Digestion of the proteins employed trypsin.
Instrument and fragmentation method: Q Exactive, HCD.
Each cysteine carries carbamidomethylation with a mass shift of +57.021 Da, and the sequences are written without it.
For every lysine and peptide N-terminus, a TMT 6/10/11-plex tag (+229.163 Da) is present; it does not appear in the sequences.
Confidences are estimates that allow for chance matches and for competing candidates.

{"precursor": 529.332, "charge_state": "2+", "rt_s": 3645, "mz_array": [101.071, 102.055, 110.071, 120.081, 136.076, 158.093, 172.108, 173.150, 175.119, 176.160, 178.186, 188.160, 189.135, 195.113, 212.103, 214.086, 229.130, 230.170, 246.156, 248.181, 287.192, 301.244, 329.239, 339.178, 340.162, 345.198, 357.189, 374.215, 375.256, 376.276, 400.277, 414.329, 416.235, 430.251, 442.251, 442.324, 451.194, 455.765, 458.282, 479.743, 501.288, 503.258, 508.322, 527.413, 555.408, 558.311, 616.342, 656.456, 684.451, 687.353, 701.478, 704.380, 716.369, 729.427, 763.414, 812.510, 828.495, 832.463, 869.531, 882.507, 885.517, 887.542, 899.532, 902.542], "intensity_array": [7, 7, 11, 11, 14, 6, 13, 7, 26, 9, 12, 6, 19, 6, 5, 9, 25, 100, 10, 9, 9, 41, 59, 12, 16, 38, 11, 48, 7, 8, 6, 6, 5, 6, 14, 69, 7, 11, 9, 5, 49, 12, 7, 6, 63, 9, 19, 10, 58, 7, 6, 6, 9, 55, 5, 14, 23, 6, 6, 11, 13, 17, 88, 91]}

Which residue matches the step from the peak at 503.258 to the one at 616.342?
The gap is 113.084, which matches leucine or isoleucine (L/I), residue mass 113.084.

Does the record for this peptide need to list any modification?
Modifications to report: none.

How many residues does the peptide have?
The peptide is 7 residues long.

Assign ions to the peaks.
y1 +R 175.119 | y2 +A 246.156 | y3 +Q 374.215 | y4 +E 503.258 | y5 +L 616.342 | y6 +L 729.427 | b1 +V 329.239 | b2 +L 442.324 | b3 +L 555.408 | b4 +E 684.451 | b5 +Q 812.510 | y1-NH3 158.093 | y2-NH3 229.130 | y3-NH3 357.189 | a1 301.244 | a2 414.329 | a3 527.413 | a4 656.456 | Imm-Q 101.071 | Imm-E 102.055 | cleaved tag 230.170

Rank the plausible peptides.
VLLEQAR
P(correct): 99%
Other contenders: n/a

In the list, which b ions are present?
b1, b2, b3, b4 and b5.

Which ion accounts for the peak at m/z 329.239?
The peak at m/z 329.239 belongs to b1, i.e. the first residue (V), charge 1+.